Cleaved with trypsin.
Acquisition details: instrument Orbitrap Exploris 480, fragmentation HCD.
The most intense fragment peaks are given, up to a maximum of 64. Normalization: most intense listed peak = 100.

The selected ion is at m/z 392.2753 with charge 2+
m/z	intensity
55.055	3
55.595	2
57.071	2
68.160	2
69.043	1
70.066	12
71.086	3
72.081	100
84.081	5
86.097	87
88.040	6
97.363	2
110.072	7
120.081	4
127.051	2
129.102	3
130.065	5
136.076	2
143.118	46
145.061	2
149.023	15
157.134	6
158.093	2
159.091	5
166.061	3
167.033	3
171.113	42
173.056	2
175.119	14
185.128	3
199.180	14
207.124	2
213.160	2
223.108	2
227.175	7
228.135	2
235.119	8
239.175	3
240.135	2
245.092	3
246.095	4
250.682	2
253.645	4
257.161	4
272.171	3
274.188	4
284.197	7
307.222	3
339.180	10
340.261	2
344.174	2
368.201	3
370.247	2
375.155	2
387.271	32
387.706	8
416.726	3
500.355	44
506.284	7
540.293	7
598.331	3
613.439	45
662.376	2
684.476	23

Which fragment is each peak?
175.12 y(1) +R; 274.19 y(2) +V; 387.27 y(3) +L; 500.36 y(4) +I; 250.68 y(4)++; 613.44 y(5) +I; 307.22 y(5)++; 684.48 y(6) +A; 171.11 b(2) +VA; 284.20 b(3) +I; 158.09 y(1)-NH3; 257.16 y(2)-NH3; 370.25 y(3)-NH3; 143.12 a(2); 157.13 int AI-CO; 185.13 int AI; 199.18 int II-CO; 213.16 int LV; 227.18 int II; 340.26 int IIL; 72.08 imm V; 86.10 imm L/I

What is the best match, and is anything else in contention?
VAIILVR
Est. probability: 95%

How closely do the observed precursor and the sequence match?
m/z calculated: 392.2762. Resulting error: -2.2 ppm.

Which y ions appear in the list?
y1, y2, y3, y4, y5 and y6.

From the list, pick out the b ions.
b2 and b3.